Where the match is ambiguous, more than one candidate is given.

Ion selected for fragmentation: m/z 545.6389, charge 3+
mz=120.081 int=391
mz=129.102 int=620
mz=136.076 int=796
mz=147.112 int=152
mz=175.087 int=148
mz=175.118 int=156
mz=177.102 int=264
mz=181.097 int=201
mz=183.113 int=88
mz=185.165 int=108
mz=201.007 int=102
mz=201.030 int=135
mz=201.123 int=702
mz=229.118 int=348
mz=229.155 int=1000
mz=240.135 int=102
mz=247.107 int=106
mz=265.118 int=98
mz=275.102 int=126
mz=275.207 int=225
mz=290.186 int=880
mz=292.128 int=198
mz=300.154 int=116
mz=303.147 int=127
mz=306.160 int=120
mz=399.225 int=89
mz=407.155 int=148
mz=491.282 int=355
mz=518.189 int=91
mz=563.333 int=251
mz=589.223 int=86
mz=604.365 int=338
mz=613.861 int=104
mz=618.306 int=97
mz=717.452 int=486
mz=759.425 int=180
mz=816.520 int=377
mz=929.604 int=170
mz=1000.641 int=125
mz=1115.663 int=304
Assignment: VEYQDALVLLSEKK (0.99)
PTMs: none | Elemental formula: C74H123N17O24 | Monoisotopic mass: 1633.8927 Da | Bonds covered: 10 of 13 | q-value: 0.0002 | Species: Tenebrio molitor | Neutral mass: 1633.895 Da
Interpreted peaks: 147.112 -> y1; 275.207 -> y2; 491.282 -> y4; 604.365 -> y5; 717.452 -> y6; 816.520 -> y7; 929.604 -> y8; 1000.641 -> y9; 1115.663 -> y10; 229.118 -> b2; 129.102 -> y1-H2O; 201.123 -> a2; 292.128 -> YQ internal; 300.154 -> DAL internal; 399.225 -> DALV internal; 407.155 -> YQD internal; 136.076 -> immonium Y

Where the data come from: The specimen is from Tenebrio molitor. Recorded for this sample: material: ovary; time: 1 days post-eclosion. The protease used was trypsin. The measurements used Q Exactive HF as the mass spectrometer and HCD for fragmentation.